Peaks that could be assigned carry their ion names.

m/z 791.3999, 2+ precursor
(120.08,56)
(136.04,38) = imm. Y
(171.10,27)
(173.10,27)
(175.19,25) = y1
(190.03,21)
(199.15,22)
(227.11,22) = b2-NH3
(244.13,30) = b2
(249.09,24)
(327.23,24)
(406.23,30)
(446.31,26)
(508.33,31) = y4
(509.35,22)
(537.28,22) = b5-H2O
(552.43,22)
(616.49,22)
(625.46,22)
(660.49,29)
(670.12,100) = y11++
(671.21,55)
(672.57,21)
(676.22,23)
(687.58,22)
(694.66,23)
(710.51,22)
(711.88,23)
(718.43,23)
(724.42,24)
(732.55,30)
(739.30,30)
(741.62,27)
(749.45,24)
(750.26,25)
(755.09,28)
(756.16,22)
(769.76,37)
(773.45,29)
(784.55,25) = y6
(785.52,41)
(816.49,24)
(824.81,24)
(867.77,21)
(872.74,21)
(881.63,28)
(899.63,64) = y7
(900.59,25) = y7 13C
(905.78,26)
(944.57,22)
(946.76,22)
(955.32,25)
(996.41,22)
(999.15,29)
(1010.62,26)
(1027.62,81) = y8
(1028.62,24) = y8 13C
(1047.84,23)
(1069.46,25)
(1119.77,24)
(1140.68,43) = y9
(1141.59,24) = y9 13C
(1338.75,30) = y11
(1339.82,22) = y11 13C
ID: ENPTLQDLYGLYR
Reliability: almost certain
Next best: nothing close
Modifications: none
Mass error: +1.1 ppm
Share of listed intensity explained: 32%
Backbone bonds with an ion: 7 of 12
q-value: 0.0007
Protein: Uncharacterized protein (TGME49_207800, A0A125YG13)
Residues: 123-135
Protein's organism: Toxoplasma gondii
Observed mass: 1580.785 Da

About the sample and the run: The sample comes from Toxoplasma gondii. Proteins were proteolysed with trypsin. Data acquired on Orbitrap Eclipse. Fragment m/z values are accurate only to about 0.5.